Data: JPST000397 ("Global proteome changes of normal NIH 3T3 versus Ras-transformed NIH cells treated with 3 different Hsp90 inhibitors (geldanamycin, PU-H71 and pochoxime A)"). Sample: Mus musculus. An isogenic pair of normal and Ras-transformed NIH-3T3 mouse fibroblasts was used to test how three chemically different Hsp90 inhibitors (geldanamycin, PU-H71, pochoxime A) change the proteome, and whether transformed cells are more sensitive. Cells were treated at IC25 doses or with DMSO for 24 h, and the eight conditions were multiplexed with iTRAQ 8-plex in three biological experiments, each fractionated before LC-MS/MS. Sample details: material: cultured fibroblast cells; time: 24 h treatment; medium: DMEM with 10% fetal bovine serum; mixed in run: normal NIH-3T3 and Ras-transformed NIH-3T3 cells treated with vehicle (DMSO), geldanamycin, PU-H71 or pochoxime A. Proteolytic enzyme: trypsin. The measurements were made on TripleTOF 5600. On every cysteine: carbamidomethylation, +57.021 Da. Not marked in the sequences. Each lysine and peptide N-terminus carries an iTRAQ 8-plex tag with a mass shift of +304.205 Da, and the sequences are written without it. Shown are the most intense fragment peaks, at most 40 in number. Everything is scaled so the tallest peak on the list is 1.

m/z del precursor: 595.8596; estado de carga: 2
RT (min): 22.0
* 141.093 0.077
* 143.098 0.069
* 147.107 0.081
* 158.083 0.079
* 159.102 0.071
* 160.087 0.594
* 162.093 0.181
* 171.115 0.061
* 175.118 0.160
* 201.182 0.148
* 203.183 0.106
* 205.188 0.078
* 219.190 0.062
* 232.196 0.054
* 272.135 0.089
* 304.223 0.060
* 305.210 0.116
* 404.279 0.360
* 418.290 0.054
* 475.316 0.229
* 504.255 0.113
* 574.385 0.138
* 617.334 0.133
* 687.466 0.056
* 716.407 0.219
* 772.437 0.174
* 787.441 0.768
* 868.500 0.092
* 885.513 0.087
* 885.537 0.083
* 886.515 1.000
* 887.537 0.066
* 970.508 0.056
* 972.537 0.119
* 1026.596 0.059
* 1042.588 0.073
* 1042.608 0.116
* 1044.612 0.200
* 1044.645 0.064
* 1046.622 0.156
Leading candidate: VAVLSQNR
Confidence: 99%
Modified residues: only the fixed ones | Chemical formula: C44[13C]7H91N16[15N]O15 | Error: -3.3 ppm | Explained intensity: 38% | Bond coverage: 5 of 7 | Observed mass: 1189.705 Da | Stretches of unproven order: S5-N7
Annotated peaks:
- 175.118: y(1)+
- 504.255: y(4)+
- 617.334: y(5)+
- 716.407: y(6)+
- 787.441: y(7)+
- 404.279: b(1)+
- 475.316: b(2)+
- 574.385: b(3)+
- 687.466: b(4)+
- 272.135: y(2)-NH3+
- 885.537: b(6)-NH3+
- 305.210: whole tag